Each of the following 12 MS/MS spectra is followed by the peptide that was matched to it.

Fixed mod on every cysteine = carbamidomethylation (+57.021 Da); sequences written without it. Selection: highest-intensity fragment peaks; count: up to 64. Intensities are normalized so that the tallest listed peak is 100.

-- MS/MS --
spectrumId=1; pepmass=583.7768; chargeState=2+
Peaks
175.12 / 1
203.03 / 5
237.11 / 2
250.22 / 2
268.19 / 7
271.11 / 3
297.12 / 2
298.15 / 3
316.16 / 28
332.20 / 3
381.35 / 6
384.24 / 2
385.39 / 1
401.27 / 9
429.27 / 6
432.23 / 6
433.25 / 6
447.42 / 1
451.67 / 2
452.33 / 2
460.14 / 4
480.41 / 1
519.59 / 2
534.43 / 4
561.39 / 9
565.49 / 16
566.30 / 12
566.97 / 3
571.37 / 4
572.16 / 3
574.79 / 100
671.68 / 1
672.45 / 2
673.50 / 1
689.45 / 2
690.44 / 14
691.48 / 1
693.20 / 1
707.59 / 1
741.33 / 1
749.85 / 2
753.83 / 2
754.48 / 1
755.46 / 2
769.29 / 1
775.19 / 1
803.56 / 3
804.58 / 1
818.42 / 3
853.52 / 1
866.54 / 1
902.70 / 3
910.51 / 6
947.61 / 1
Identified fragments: y2+ +FR[Label:13C(6)15N(4)] 332.20, y4+ +QT 561.39, y5+ +E 690.44, y7+ +GY 910.51, b7-NH3+ 818.42, parent-H2O++ 574.79, y5+ 13C 691.48
Candidate: QQGYEQTFR[Label:13C(6)15N(4)]
Assignment confidence: 99%
Lower-ranked matches: none in contention
Precursor neutral mass: 1165.539 Da

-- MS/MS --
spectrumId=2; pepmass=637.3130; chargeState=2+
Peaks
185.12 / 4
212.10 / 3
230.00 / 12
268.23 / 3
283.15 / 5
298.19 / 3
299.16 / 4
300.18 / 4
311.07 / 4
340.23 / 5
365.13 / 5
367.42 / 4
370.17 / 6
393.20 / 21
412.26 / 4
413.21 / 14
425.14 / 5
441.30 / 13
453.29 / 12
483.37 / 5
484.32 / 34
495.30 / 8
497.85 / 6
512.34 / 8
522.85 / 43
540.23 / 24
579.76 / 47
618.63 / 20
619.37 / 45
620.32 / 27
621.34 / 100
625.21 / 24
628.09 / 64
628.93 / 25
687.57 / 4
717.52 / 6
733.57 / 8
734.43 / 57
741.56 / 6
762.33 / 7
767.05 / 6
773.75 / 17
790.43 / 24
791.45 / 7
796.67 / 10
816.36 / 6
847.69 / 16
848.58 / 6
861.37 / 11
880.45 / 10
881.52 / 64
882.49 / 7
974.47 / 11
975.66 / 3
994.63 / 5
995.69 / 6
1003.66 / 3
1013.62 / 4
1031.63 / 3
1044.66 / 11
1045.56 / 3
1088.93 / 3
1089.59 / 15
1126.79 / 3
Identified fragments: y1+ +R[Label:13C(6)15N(4)] 185.12, y2+ +D 300.18, y3+ +I 413.21, y4+ +A 484.32, y5+ +H 621.34, y6+ +I 734.43, y7+ +F 881.52, y7++ 441.30, y8+ +Y 1044.66, y8++ 522.85, y9++ +N 579.76, b2+ +DN 230.00, b3+ +Y 393.20, b4+ +F 540.23, b6+ +IH 790.43, b7+ +A 861.37, b8+ +I 974.47, b9+ +D 1089.59, y2-NH3+ 283.15, b2-H2O+ 212.10, a3+ 365.13, a4+ 512.34, a6+ 762.33, parent-H2O++ 628.09, b6+ 13C 791.45, y7+ 13C 882.49, b8+ 13C 975.66, y8+ 13C 1045.56
Candidate: DNYFIHAIDR[Label:13C(6)15N(4)]
Assignment confidence: 99%
Lower-ranked matches: none in contention
Precursor neutral mass: 1272.611 Da

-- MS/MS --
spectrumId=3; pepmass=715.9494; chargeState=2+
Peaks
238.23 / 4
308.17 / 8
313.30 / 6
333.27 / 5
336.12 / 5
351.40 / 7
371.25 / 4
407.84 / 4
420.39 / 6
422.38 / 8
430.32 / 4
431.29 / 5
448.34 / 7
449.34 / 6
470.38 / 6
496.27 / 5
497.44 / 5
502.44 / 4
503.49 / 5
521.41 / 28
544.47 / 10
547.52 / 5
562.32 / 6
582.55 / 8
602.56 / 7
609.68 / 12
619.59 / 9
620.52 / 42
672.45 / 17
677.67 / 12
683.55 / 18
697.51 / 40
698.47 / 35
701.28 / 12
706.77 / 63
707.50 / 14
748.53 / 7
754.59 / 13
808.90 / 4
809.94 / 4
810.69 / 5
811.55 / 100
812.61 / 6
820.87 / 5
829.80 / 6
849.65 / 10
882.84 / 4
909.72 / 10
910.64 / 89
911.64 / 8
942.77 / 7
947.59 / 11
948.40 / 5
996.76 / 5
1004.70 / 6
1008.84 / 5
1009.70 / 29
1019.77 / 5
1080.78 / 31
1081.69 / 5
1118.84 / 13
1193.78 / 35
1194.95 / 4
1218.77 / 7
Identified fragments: y3+ +GTK[Label:13C(6)15N(2)] 313.30, y6+ +GLV 582.55, y7+ +T 683.55, y8+ +A 754.59, y9+ +G 811.55, y10+ +V 910.64, y11+ +V 1009.70, y12+ +A 1080.78, y13+ +L 1193.78, b3+ +TK[Label:13C(6)15N(2)]L 351.40, b4+ +A 422.38, b5+ +V 521.41, b6+ +V 620.52, b7+ +G 677.67, b8+ +A 748.53, b9+ +T 849.65, b11+ +GL 1019.77, b12+ +V 1118.84, b5-H2O+ 503.49, b6-H2O+ 602.56, parent-H2O++ 706.77, y9+ 13C 812.61, y10+ 13C 911.64, y12+ 13C 1081.69, y13+ 13C 1194.95
Candidate: TK[Label:13C(6)15N(2)]LAVVGATGLVGTK[Label:13C(6)15N(2)]
Assignment confidence: 99%
Lower-ranked matches: none in contention
Precursor neutral mass: 1429.884 Da

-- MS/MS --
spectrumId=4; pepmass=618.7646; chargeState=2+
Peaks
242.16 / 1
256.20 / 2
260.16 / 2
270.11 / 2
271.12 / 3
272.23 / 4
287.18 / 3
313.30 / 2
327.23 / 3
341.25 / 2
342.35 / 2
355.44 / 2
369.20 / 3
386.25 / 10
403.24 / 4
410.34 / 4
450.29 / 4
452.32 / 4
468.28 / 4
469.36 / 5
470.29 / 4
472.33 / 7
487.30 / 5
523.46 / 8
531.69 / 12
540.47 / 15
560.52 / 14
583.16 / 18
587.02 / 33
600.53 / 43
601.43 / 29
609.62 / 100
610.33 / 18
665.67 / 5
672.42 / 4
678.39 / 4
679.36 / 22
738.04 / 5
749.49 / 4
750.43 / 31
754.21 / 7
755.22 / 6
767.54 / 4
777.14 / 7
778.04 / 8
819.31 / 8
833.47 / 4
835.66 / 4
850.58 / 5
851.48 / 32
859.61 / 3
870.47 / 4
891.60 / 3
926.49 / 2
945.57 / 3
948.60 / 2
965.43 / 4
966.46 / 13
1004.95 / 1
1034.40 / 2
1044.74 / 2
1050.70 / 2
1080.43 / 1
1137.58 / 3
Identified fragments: y2+ +SR[Label:13C(6)15N(4)] 272.23, y3+ +M 403.24, y5+ +M[Oxidation]E 679.36, y6+ +A 750.43, y7+ +T 851.48, y8+ +D 966.46, y10+ +GN 1137.58, b3+ +VGN 271.12, b4+ +D 386.25, b5+ +T 487.30, b9+ 965.43, y7-H2O+ 833.47, y9-H2O++ 531.69, y10-H2O++ 560.52, b4-NH3+ 369.20, b5-H2O+ 469.36, parent-H2O++ 609.62
Candidate: VGNDTAM[Oxidation]EMSR[Label:13C(6)15N(4)]
Assignment confidence: 90%
Lower-ranked matches: VGNDTAMEM[Oxidation]SR[Label:13C(6)15N(4)] (10%)
These differ only in where the modification sits.
Precursor neutral mass: 1235.515 Da

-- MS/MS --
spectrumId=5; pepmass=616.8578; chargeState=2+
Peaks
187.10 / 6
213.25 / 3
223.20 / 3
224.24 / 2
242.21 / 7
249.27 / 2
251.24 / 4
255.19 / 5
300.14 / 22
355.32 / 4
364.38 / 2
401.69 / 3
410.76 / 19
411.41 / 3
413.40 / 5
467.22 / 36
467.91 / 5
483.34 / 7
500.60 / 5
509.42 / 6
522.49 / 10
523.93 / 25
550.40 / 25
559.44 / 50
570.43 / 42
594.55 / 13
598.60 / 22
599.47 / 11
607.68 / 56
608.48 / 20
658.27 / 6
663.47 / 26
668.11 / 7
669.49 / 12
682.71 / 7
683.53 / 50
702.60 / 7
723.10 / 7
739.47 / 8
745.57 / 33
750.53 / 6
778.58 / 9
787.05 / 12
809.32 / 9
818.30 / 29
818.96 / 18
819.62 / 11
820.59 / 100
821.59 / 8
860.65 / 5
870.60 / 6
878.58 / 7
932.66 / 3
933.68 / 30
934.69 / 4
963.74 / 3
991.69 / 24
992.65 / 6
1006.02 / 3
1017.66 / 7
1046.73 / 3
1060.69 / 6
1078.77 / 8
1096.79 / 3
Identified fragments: y2+ +SK[Label:13C(6)15N(2)] 242.21, y3+ +I 355.32, y4+ +Q 483.34, y5+ +S 570.43, y6+ +I 683.53, y7+ +H 820.59, y7++ 410.76, y8+ +L 933.68, y8++ 467.22, y9+ +L 1046.73, y9++ 523.93, y10++ +A 559.44, b2+ +DA 187.10, b3+ +L 300.14, b4+ +L 413.40, b5+ +H 550.40, b6+ +I 663.47, b7+ +S 750.53, b8+ +Q 878.58, b9+ +I 991.69, b10+ +S 1078.77, b8-H2O+ 860.65, b10-H2O+ 1060.69, a9+ 963.74, parent-H2O++ 607.68, y7+ 13C 821.59, y8+ 13C 934.69, b9+ 13C 992.65
Candidate: DALLHISQISK[Label:13C(6)15N(2)]
Assignment confidence: 99%
Lower-ranked matches: none in contention
Precursor neutral mass: 1231.701 Da

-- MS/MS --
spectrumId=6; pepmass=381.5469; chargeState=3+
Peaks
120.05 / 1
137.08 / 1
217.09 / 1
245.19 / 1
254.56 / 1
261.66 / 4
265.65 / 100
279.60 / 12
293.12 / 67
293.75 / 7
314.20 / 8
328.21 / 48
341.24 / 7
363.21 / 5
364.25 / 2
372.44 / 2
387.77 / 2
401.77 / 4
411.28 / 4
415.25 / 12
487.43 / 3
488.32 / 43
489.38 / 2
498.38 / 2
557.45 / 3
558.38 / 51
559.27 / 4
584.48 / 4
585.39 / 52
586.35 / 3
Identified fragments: y2+ +WK[Label:13C(6)15N(2)] 341.24, y3+ +F 488.32, y4+ +P 585.39, y4++ 293.12, y6++ +PF 415.25, y7++ +R[Label:13C(6)15N(4)] 498.38, b2+ +FR[Label:13C(6)15N(4)] 314.20, b3+ +P 411.28, b4+ +F 558.38, b4++ 279.60, b5++ +P 328.21, b6++ +F 401.77, y3+ 13C 489.38, b4+ 13C 559.27, y4+ 13C 586.35
Candidate: FR[Label:13C(6)15N(4)]PFPFWK[Label:13C(6)15N(2)]
Assignment confidence: 99%
Lower-ranked matches: none in contention
Precursor neutral mass: 1141.619 Da

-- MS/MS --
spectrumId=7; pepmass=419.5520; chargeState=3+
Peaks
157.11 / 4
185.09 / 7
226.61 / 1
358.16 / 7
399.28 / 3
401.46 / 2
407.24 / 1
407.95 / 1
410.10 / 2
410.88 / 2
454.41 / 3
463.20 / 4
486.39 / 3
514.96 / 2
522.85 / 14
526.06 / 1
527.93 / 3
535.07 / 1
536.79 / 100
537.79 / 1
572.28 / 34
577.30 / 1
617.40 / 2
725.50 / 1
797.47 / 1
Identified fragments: y6++ 399.28, y7++ +Q 463.20, y8+++ +F 358.16, y9++ +A 572.28, y7-H2O++ 454.41, a2+ 157.11, y8++ or b9++ 536.79
Candidate: LAFQTEDMK[Label:13C(6)15N(2)]R[Label:13C(6)15N(4)]
Assignment confidence: 99%
Lower-ranked matches: none in contention
Precursor neutral mass: 1255.634 Da

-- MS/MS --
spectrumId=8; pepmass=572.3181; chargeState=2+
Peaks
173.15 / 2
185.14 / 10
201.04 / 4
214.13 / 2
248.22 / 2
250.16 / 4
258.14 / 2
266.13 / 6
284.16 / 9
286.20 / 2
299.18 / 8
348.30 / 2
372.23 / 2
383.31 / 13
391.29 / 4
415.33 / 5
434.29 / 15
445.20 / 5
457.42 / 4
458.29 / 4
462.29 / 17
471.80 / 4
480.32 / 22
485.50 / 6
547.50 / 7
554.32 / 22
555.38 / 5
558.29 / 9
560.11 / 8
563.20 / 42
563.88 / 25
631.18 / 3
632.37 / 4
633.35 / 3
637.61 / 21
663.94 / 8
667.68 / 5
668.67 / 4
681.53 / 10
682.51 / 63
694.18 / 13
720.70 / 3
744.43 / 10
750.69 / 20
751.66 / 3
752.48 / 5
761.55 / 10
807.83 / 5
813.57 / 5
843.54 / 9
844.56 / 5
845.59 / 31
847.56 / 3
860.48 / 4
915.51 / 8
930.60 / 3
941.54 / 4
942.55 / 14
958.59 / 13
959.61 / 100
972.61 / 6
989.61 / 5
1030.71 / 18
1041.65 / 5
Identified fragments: y2+ +EK[Label:13C(6)15N(2)] 284.16, y3+ +V 383.31, y5+ +LW 682.51, y6+ +Y 845.59, y7+ +N 959.61, y7++ 480.32, y8+ +A 1030.71, b2+ +LA 185.14, b3+ +N 299.18, b4+ +Y 462.29, b6+ +LW 761.55, b7+ +V 860.48, b8+ +E 989.61, y7-H2O+ 941.54, y7-NH3+ 942.55, b5-NH3+ 558.29, b6-NH3+ 744.43, b7-NH3+ 843.54, b8-NH3+ 972.61, a4+ 434.29, parent-H2O++ 563.20, b7-NH3+ 13C 844.56
Candidate: LANYLWVEK[Label:13C(6)15N(2)]
Assignment confidence: 99%
Lower-ranked matches: none in contention
Precursor neutral mass: 1142.622 Da

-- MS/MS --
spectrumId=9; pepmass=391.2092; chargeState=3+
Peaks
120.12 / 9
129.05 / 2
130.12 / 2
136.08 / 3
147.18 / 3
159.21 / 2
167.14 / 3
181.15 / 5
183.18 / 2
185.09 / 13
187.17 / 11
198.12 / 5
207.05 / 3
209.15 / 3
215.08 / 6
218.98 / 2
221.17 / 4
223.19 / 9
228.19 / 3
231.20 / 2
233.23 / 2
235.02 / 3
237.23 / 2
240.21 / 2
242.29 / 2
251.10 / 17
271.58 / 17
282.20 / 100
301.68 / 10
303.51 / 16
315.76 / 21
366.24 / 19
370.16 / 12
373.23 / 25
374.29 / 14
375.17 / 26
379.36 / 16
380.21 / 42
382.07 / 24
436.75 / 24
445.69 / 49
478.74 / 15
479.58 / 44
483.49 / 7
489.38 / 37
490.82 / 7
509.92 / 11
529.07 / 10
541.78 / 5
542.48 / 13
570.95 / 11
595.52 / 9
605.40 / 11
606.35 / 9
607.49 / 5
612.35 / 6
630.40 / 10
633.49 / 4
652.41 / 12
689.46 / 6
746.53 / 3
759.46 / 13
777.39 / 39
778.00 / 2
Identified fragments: y1+ +R[Label:13C(6)15N(4)] 185.09, y2+ +P 282.20, y3++ +I 198.12, y4+ +F 542.48, y4++ 271.58, b2+ +VH 237.23, b4+ +YE 529.07, b5+ +T 630.40, b5++ 315.76, b6+ +F 777.39, b7++ +I 445.69, y1-H2O+ 167.14, b5-H2O+ 612.35, b6-H2O++ 380.21, b7-H2O++ 436.75, a2+ 209.15, imm F 120.12, imm Y 136.08
Candidate: VHYETFIPR[Label:13C(6)15N(4)]
Assignment confidence: 99%
Lower-ranked matches: none in contention
Precursor neutral mass: 1170.606 Da

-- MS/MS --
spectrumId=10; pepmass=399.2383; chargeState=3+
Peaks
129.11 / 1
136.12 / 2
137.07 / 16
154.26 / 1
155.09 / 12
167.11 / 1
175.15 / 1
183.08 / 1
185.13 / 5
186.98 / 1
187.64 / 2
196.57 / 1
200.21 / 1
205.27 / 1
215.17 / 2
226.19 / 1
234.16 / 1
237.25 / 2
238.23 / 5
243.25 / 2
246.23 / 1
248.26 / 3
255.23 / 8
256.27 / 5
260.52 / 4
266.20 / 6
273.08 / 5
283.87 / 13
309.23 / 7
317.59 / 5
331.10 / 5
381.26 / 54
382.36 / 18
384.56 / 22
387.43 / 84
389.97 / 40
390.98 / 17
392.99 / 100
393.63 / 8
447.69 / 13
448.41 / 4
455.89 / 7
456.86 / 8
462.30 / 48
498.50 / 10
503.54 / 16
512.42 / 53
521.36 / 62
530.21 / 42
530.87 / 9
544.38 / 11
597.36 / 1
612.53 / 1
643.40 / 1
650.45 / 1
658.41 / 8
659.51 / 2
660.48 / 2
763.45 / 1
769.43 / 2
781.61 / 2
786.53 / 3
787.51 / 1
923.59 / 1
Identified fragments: y1+ +K[Label:13C(6)15N(2)] 155.09, y4+ +FIE 544.38, y5+ +N 658.41, y6+ +Q 786.53, y7++ +H 462.30, y8++ +K[Label:13C(6)15N(2)] 530.21, b7++ 456.86, b8++ +E 521.36, y2-H2O+ 266.20, y6-NH3+ 769.43, b2-H2O+ 255.23, b7-H2O++ 447.69, b8-H2O++ 512.42, y1-H2O+ or b2++ 137.07, y5+ 13C 659.51, y6+ 13C 787.51
Candidate: K[Label:13C(6)15N(2)]K[Label:13C(6)15N(2)]HQNFIEK[Label:13C(6)15N(2)]
Assignment confidence: 99%
Lower-ranked matches: none in contention
Precursor neutral mass: 1194.693 Da

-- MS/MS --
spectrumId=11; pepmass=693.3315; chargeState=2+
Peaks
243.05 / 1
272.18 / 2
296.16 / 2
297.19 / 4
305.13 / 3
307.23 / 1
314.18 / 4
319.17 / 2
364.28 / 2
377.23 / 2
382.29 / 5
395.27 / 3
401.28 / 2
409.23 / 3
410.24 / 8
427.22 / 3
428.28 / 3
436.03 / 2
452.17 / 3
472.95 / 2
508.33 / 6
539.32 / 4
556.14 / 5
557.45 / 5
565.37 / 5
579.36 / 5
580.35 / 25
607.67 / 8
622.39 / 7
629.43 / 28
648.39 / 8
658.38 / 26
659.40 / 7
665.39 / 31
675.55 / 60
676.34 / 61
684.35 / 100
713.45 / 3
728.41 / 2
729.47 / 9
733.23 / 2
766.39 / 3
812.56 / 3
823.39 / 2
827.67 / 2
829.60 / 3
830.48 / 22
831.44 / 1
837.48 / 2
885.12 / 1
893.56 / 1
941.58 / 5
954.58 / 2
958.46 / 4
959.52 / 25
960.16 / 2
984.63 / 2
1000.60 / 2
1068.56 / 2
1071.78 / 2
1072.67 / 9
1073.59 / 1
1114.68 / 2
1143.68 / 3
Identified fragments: y4+ 557.45, y5+ +T 658.38, y6+ +A 729.47, y7+ +T 830.48, y8+ +E 959.52, y10+ +AI 1143.68, b4+ 427.22, b7+ +ETA 728.41, b8+ +T 829.60, b9+ +E 958.46, b4-H2O+ 409.23, b4-NH3+ or y3-H2O+ 410.24, y11++ or a6+ 629.43, y9+ or b10+ 1072.67, parent-H2O++ 684.35, y5+ 13C 659.40, y7+ 13C 831.44
Candidate: QNAIETATENER[Label:13C(6)15N(4)]
Assignment confidence: 99%
Lower-ranked matches: none in contention
Precursor neutral mass: 1384.648 Da

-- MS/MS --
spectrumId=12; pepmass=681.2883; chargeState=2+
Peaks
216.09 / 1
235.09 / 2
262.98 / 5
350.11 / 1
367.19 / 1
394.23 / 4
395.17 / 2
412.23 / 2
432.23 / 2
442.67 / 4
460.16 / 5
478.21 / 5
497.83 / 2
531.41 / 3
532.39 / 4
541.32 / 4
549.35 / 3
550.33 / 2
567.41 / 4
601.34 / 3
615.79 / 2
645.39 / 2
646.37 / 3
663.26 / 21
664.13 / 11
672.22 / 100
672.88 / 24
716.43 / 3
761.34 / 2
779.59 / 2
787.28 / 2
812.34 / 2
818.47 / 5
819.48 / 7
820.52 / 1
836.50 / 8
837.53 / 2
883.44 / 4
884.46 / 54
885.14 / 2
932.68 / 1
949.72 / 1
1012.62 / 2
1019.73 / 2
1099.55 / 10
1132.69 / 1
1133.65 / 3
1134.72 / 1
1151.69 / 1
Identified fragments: y5+ 601.34, y6+ +D 716.43, y7++ +A 394.23, y8+ +P 884.46, y8++ 442.67, y9+ +Q 1012.62, y10+ +S 1099.55, b4+ 478.21, b6+ +PA 646.37, b7+ +D 761.34, y9-H2O++ 497.83, y10-H2O++ 541.32, b4-H2O+ 460.16, a2+ 235.09, parent-H2O++ 672.22
Candidate: MMSQPADTEEGR[Label:13C(6)15N(4)]
Assignment confidence: 99%
Lower-ranked matches: none in contention
Precursor neutral mass: 1360.562 Da

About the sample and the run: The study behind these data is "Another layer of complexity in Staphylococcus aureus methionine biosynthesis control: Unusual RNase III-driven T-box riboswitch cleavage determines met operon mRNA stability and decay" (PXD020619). Taxon: Staphylococcus aureus subsp. aureus str. Newman. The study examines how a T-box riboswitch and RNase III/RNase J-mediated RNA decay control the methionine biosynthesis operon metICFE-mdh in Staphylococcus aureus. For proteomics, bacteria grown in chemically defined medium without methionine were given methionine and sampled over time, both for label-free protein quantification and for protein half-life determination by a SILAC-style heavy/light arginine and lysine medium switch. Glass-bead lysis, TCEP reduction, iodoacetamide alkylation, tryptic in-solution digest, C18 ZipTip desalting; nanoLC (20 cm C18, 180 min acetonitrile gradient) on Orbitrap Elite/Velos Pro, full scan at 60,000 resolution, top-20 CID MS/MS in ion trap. Digestion: trypsin. The fragment scans are low resolution (about ±0.5 m/z).